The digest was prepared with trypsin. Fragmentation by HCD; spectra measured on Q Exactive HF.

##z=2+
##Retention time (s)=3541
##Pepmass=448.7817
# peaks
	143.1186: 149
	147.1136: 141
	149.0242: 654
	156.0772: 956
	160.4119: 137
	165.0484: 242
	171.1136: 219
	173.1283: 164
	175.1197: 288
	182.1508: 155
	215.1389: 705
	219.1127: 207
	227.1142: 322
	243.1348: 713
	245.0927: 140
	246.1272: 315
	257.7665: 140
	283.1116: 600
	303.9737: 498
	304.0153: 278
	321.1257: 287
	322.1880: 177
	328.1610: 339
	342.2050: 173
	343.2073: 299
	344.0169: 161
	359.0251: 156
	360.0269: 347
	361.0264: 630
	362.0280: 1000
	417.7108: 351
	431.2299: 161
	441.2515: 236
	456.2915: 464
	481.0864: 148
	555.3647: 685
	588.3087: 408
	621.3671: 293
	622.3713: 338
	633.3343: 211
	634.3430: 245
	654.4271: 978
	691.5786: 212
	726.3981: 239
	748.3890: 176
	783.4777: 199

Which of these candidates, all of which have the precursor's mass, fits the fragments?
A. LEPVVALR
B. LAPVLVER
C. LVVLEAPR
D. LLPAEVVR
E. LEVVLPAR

Selected: E, LEVVLPAR. For the b and y ions, the match counts are 4 for A, 2 for B, 3 for C, 2 for D and 8 for E.

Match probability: 99%
Matched peaks: 654.4271: y6, 243.1348: b2, 215.1389: a2, 555.3647: y5, 456.2915: y4, 343.2073: y3, 175.1197: y1, 783.4777: y7, 342.2050: b3